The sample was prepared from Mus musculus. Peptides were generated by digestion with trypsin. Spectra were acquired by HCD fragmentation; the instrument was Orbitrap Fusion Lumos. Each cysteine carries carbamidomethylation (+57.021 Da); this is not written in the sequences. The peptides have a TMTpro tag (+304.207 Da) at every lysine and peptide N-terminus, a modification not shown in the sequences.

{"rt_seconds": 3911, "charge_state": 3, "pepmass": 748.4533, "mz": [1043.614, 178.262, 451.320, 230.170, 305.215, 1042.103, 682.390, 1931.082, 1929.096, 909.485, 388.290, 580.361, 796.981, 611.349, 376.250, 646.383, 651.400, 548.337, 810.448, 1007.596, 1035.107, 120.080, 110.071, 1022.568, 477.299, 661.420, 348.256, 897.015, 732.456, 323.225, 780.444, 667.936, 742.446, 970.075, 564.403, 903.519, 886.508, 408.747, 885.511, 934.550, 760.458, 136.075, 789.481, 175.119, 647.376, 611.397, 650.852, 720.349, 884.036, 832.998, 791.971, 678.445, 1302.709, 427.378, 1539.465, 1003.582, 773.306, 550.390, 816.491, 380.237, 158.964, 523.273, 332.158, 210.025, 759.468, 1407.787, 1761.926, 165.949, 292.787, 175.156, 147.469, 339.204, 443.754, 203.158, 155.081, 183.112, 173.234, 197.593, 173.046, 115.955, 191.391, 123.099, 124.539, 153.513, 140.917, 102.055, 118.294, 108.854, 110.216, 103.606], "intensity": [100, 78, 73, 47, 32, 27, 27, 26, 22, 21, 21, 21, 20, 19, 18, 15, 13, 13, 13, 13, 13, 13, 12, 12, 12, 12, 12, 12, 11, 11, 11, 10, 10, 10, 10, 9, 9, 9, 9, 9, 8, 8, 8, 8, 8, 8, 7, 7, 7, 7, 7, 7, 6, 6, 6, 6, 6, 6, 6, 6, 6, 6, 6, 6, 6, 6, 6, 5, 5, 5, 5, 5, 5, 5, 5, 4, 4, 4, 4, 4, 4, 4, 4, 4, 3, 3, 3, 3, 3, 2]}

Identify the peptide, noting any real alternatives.
ATALQKLEEAEK
P(correct): 99%
Other possibilities: none

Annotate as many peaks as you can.
102.055 [Imm-E], 305.215 [whole tag], 348.256 [a1], 376.250 [b1], 451.320 [y1], 477.299 [b2], 548.337 [b3], 580.361 [y2], 611.397 [b6^2], 651.400 [y3], 661.420 [b4], 667.936 [b7^2], 732.456 [b8^2], 742.446 [p-H2O^3], 780.444 [y4], 789.481 [b5], 791.971 [y8^2], 796.981 [b9^2], 884.036 [y10^2], 897.015 [b11^2], 909.485 [y5], 934.550 [y11^2], 1022.568 [y6]